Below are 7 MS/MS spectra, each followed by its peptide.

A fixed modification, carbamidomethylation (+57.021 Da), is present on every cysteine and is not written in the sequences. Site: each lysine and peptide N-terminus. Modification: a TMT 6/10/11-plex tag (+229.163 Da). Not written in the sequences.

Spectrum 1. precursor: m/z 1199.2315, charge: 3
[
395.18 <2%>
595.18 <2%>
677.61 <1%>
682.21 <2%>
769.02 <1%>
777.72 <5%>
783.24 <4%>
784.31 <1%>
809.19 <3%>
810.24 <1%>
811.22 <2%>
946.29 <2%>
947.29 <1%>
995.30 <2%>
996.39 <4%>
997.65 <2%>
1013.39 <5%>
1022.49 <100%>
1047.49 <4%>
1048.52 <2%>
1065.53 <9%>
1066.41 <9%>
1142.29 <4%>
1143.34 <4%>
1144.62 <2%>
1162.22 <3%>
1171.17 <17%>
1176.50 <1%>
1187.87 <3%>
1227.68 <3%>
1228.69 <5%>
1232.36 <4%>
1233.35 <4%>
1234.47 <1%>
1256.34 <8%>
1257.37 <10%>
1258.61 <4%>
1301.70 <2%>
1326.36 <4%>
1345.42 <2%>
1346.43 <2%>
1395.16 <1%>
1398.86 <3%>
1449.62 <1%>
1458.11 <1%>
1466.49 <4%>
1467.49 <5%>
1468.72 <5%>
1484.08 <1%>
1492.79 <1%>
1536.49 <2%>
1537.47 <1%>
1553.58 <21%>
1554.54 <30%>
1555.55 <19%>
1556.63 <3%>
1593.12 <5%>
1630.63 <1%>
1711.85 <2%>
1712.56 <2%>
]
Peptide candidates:
- CSANFWFNPLSPPEDCVLGQTYTSSLGYR 0.99
Bond coverage: 13 of 28
Species: Mus musculus
Ions assigned:
[
395.18 <2%> none
595.18 <2%> y5
677.61 <1%> none
682.21 <2%> y6
769.02 <1%> none
777.72 <5%> none
783.24 <4%> y7
784.31 <1%> y7 iso1
809.19 <3%> b5
810.24 <1%> b5 iso1
811.22 <2%> none
946.29 <2%> y8
947.29 <1%> y8 iso1
995.30 <2%> b6
996.39 <4%> b15++
997.65 <2%> none
1013.39 <5%> none
1022.49 <100%> none
1047.49 <4%> none
1048.52 <2%> none
1065.53 <9%> y19++
1066.41 <9%> none
1142.29 <4%> b7
1143.34 <4%> none
1144.62 <2%> none
1162.22 <3%> none
1171.17 <17%> none
1176.50 <1%> none
1187.87 <3%> none
1227.68 <3%> y22++
1228.69 <5%> none
1232.36 <4%> y11
1233.35 <4%> none
1234.47 <1%> none
1256.34 <8%> b8
1257.37 <10%> none
1258.61 <4%> none
1301.70 <2%> none
1326.36 <4%> none
1345.42 <2%> none
1346.43 <2%> none
1395.16 <1%> none
1398.86 <3%> none
1449.62 <1%> none
1458.11 <1%> none
1466.49 <4%> b10
1467.49 <5%> y25++
1468.72 <5%> none
1484.08 <1%> none
1492.79 <1%> none
1536.49 <2%> none
1537.47 <1%> none
1553.58 <21%> b11
1554.54 <30%> none
1555.55 <19%> none
1556.63 <3%> none
1593.12 <5%> none
1630.63 <1%> none
1711.85 <2%> none
1712.56 <2%> none
]

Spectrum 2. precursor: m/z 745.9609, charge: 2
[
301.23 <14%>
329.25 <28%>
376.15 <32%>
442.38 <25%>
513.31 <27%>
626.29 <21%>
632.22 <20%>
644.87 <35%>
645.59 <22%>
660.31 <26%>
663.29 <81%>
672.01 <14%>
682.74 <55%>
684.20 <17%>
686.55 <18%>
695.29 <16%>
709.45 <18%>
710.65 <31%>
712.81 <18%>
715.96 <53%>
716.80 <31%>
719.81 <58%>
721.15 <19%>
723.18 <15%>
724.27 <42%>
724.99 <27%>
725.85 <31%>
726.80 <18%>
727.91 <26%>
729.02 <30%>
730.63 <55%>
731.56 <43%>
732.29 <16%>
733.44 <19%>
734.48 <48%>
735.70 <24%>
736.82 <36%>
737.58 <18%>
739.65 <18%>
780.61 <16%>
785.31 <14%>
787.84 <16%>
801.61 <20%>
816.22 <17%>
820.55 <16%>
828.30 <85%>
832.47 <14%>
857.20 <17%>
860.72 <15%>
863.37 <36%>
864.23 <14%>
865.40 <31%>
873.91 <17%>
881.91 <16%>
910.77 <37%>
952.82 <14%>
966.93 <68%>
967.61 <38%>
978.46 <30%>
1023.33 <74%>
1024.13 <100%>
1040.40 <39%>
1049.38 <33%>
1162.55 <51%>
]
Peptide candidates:
- VLAISDLVIYR 0.99
Bond coverage: 6 of 10
Ions assigned:
[
301.23 <14%> a1
329.25 <28%> b1
376.15 <32%> none
442.38 <25%> b2
513.31 <27%> b3
626.29 <21%> b4
632.22 <20%> none
644.87 <35%> none
645.59 <22%> none
660.31 <26%> none
663.29 <81%> y5
672.01 <14%> none
682.74 <55%> none
684.20 <17%> none
686.55 <18%> none
695.29 <16%> b5-H2O
709.45 <18%> none
710.65 <31%> none
712.81 <18%> none
715.96 <53%> none
716.80 <31%> none
719.81 <58%> none
721.15 <19%> none
723.18 <15%> none
724.27 <42%> none
724.99 <27%> none
725.85 <31%> none
726.80 <18%> none
727.91 <26%> none
729.02 <30%> none
730.63 <55%> none
731.56 <43%> none
732.29 <16%> none
733.44 <19%> none
734.48 <48%> none
735.70 <24%> none
736.82 <36%> parent-H2O++
737.58 <18%> none
739.65 <18%> none
780.61 <16%> none
785.31 <14%> none
787.84 <16%> none
801.61 <20%> none
816.22 <17%> none
820.55 <16%> none
828.30 <85%> b6
832.47 <14%> none
857.20 <17%> none
860.72 <15%> none
863.37 <36%> none
864.23 <14%> none
865.40 <31%> y7
873.91 <17%> none
881.91 <16%> none
910.77 <37%> none
952.82 <14%> none
966.93 <68%> none
967.61 <38%> none
978.46 <30%> y8
1023.33 <74%> none
1024.13 <100%> none
1040.40 <39%> b8
1049.38 <33%> y9
1162.55 <51%> y10
]

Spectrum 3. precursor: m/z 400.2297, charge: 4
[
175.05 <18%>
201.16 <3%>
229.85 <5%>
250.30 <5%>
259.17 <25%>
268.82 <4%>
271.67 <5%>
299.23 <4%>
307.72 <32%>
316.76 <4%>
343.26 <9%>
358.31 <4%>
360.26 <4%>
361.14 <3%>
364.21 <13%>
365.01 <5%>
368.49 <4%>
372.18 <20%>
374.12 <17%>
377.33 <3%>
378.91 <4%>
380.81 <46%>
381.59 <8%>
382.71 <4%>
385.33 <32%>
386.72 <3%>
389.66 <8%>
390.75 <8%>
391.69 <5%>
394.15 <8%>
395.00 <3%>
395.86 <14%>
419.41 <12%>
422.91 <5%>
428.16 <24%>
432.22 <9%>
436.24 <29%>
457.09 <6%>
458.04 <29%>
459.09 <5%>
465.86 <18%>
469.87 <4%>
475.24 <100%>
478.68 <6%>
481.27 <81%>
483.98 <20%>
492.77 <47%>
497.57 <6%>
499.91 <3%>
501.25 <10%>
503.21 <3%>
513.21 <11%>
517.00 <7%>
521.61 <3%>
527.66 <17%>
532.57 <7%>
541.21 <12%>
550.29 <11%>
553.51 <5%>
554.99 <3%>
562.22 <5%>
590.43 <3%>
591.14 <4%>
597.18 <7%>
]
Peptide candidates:
- LRDEQLRGPER 0.99
Bond coverage: 6 of 10
Species: Mus musculus
Ions assigned:
[
175.05 <18%> y1
201.16 <3%> none
229.85 <5%> none
250.30 <5%> none
259.17 <25%> none
268.82 <4%> none
271.67 <5%> none
299.23 <4%> none
307.72 <32%> y5++ or b3++
316.76 <4%> none
343.26 <9%> b1
358.31 <4%> none
360.26 <4%> none
361.14 <3%> none
364.21 <13%> y6++
365.01 <5%> none
368.49 <4%> none
372.18 <20%> b4++
374.12 <17%> none
377.33 <3%> none
378.91 <4%> none
380.81 <46%> b7+++
381.59 <8%> none
382.71 <4%> none
385.33 <32%> none
386.72 <3%> none
389.66 <8%> none
390.75 <8%> none
391.69 <5%> none
394.15 <8%> none
395.00 <3%> none
395.86 <14%> parent-H2O++++
419.41 <12%> y10+++ or y7-H2O++
422.91 <5%> none
428.16 <24%> y7++
432.22 <9%> none
436.24 <29%> b5++
457.09 <6%> none
458.04 <29%> y4
459.09 <5%> y4 iso1
465.86 <18%> none
469.87 <4%> none
475.24 <100%> b10+++
478.68 <6%> none
481.27 <81%> b2-H2O
483.98 <20%> none
492.77 <47%> y8++ or b6++
497.57 <6%> none
499.91 <3%> none
501.25 <10%> none
503.21 <3%> none
513.21 <11%> none
517.00 <7%> none
521.61 <3%> none
527.66 <17%> none
532.57 <7%> none
541.21 <12%> none
550.29 <11%> y9++
553.51 <5%> none
554.99 <3%> none
562.22 <5%> none
590.43 <3%> none
591.14 <4%> none
597.18 <7%> none
]

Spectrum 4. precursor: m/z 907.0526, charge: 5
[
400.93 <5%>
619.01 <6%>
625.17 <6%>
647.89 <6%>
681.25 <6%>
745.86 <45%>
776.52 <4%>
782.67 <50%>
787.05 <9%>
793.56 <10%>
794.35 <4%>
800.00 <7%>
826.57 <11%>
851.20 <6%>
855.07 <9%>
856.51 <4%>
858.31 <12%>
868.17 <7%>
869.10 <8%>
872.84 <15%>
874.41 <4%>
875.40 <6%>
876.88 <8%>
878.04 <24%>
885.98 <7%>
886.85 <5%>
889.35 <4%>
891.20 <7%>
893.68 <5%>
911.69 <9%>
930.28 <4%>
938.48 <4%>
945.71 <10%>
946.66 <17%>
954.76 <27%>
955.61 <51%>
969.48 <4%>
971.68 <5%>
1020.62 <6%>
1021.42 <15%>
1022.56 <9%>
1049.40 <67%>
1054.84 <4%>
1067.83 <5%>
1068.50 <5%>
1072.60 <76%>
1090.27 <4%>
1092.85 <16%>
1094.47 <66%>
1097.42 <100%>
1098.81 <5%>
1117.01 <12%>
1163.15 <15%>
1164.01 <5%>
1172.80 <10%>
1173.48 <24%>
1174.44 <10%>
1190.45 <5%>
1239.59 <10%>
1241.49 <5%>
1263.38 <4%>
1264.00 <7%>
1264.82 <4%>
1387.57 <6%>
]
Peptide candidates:
- ADDTFEALRIEPFSSPPELPDVMKPQDSGGSANEQAVQ 0.90
Bond coverage: 8 of 37
Species: Mus musculus
Ions assigned:
[
400.93 <5%> none
619.01 <6%> none
625.17 <6%> none
647.89 <6%> none
681.25 <6%> none
745.86 <45%> b11++
776.52 <4%> none
782.67 <50%> none
787.05 <9%> none
793.56 <10%> none
794.35 <4%> none
800.00 <7%> none
826.57 <11%> none
851.20 <6%> none
855.07 <9%> none
856.51 <4%> none
858.31 <12%> none
868.17 <7%> b13++
869.10 <8%> none
872.84 <15%> y15++
874.41 <4%> none
875.40 <6%> none
876.88 <8%> none
878.04 <24%> none
885.98 <7%> none
886.85 <5%> none
889.35 <4%> none
891.20 <7%> none
893.68 <5%> none
911.69 <9%> b14++
930.28 <4%> none
938.48 <4%> y16++
945.71 <10%> none
946.66 <17%> none
954.76 <27%> none
955.61 <51%> none
969.48 <4%> none
971.68 <5%> none
1020.62 <6%> none
1021.42 <15%> none
1022.56 <9%> none
1049.40 <67%> none
1054.84 <4%> none
1067.83 <5%> none
1068.50 <5%> none
1072.60 <76%> none
1090.27 <4%> none
1092.85 <16%> none
1094.47 <66%> y19++
1097.42 <100%> none
1098.81 <5%> none
1117.01 <12%> b18++
1163.15 <15%> none
1164.01 <5%> none
1172.80 <10%> none
1173.48 <24%> b19++
1174.44 <10%> none
1190.45 <5%> none
1239.59 <10%> none
1241.49 <5%> none
1263.38 <4%> none
1264.00 <7%> none
1264.82 <4%> none
1387.57 <6%> y14
]

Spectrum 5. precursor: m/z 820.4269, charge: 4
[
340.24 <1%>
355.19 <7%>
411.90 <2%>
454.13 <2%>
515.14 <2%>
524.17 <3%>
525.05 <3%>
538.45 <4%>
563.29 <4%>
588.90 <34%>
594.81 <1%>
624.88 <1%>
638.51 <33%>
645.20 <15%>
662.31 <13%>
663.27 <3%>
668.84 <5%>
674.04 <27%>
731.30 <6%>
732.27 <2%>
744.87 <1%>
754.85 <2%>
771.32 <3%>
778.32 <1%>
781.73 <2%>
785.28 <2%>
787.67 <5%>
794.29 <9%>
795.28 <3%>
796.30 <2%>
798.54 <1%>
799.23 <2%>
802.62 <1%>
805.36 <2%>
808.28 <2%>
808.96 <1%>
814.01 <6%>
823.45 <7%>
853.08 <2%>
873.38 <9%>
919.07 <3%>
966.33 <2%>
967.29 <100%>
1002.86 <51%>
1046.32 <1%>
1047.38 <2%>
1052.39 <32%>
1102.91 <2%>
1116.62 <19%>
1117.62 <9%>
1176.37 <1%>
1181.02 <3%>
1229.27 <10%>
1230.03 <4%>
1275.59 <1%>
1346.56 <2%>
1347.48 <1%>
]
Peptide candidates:
- LGYVCPQEVAPMLQQFIRPWCTSLR 0.99
Bond coverage: 6 of 24
Ions assigned:
[
340.24 <1%> none
355.19 <7%> none
411.90 <2%> none
454.13 <2%> none
515.14 <2%> none
524.17 <3%> none
525.05 <3%> none
538.45 <4%> none
563.29 <4%> b3
588.90 <34%> b8++
594.81 <1%> none
624.88 <1%> none
638.51 <33%> b9++
645.20 <15%> y15+++ or b4-NH3
662.31 <13%> b4
663.27 <3%> b4 iso1
668.84 <5%> none
674.04 <27%> b10++
731.30 <6%> none
732.27 <2%> none
744.87 <1%> none
754.85 <2%> none
771.32 <3%> none
778.32 <1%> none
781.73 <2%> none
785.28 <2%> none
787.67 <5%> none
794.29 <9%> a5
795.28 <3%> none
796.30 <2%> none
798.54 <1%> none
799.23 <2%> none
802.62 <1%> none
805.36 <2%> none
808.28 <2%> none
808.96 <1%> none
814.01 <6%> none
823.45 <7%> none
853.08 <2%> none
873.38 <9%> y21+++
919.07 <3%> none
966.33 <2%> none
967.29 <100%> y15++
1002.86 <51%> y16++
1046.32 <1%> none
1047.38 <2%> none
1052.39 <32%> y17++
1102.91 <2%> none
1116.62 <19%> y18++
1117.62 <9%> none
1176.37 <1%> none
1181.02 <3%> none
1229.27 <10%> y20++ or b19++
1230.03 <4%> none
1275.59 <1%> none
1346.56 <2%> none
1347.48 <1%> none
]

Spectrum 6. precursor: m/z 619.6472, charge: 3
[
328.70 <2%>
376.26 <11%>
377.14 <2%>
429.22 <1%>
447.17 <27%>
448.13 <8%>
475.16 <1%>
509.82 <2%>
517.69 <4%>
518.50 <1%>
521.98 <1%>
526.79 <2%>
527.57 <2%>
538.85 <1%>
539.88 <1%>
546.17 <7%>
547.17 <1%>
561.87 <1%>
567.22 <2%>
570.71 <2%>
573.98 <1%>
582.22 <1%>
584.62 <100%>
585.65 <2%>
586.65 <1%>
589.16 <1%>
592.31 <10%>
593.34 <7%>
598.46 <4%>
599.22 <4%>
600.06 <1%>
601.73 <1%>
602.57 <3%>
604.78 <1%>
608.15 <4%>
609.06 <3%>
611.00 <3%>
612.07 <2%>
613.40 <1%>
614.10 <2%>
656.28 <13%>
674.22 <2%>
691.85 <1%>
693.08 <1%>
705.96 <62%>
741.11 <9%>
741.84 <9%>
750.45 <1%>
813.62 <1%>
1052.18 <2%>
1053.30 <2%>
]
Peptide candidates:
- CEDPASYMQVAK 0.90
Bond coverage: 4 of 11
Species: Mus musculus
Ions assigned:
[
328.70 <2%> none
376.26 <11%> y1
377.14 <2%> y1 iso1
429.22 <1%> none
447.17 <27%> y2
448.13 <8%> y2 iso1
475.16 <1%> none
509.82 <2%> none
517.69 <4%> b7-H2O++
518.50 <1%> none
521.98 <1%> none
526.79 <2%> none
527.57 <2%> none
538.85 <1%> none
539.88 <1%> none
546.17 <7%> y3
547.17 <1%> y3 iso1
561.87 <1%> none
567.22 <2%> none
570.71 <2%> none
573.98 <1%> none
582.22 <1%> none
584.62 <100%> none
585.65 <2%> none
586.65 <1%> none
589.16 <1%> none
592.31 <10%> b8++
593.34 <7%> none
598.46 <4%> none
599.22 <4%> none
600.06 <1%> none
601.73 <1%> none
602.57 <3%> none
604.78 <1%> none
608.15 <4%> none
609.06 <3%> none
611.00 <3%> none
612.07 <2%> none
613.40 <1%> none
614.10 <2%> none
656.28 <13%> b9++ or y4-H2O
674.22 <2%> none
691.85 <1%> none
693.08 <1%> none
705.96 <62%> b10++
741.11 <9%> b11++
741.84 <9%> none
750.45 <1%> none
813.62 <1%> none
1052.18 <2%> none
1053.30 <2%> none
]

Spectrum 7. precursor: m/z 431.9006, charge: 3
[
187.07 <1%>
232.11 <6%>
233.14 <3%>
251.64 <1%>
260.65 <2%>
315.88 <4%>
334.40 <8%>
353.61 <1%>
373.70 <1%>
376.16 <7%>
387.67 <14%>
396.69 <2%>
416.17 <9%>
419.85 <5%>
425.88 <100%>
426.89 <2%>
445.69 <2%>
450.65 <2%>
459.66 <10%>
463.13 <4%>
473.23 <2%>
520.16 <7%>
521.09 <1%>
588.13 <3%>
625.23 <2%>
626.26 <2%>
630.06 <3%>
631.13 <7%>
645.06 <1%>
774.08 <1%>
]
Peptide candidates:
- TPCGEGSK 0.99
Bond coverage: 4 of 7
Species: Mus musculus
Ions assigned:
[
187.07 <1%> none
232.11 <6%> y2++
233.14 <3%> none
251.64 <1%> none
260.65 <2%> y3++
315.88 <4%> none
334.40 <8%> none
353.61 <1%> none
373.70 <1%> none
376.16 <7%> y1
387.67 <14%> b5++
396.69 <2%> none
416.17 <9%> b6++
419.85 <5%> none
425.88 <100%> parent-H2O+++
426.89 <2%> none
445.69 <2%> none
450.65 <2%> none
459.66 <10%> b7++
463.13 <4%> y2
473.23 <2%> none
520.16 <7%> y3
521.09 <1%> y3 iso1
588.13 <3%> b3
625.23 <2%> none
626.26 <2%> none
630.06 <3%> none
631.13 <7%> y4-H2O
645.06 <1%> none
774.08 <1%> none
]

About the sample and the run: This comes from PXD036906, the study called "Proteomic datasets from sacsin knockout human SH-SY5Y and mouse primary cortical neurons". Species: Mus musculus. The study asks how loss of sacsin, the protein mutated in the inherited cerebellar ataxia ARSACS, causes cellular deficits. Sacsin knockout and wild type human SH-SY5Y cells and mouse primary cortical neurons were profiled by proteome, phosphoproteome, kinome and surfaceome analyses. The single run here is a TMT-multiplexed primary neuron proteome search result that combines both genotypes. Protease for the digest: trypsin. Fragmentation mode: CID. MS2 resolution: low (0.5 m/z tolerance).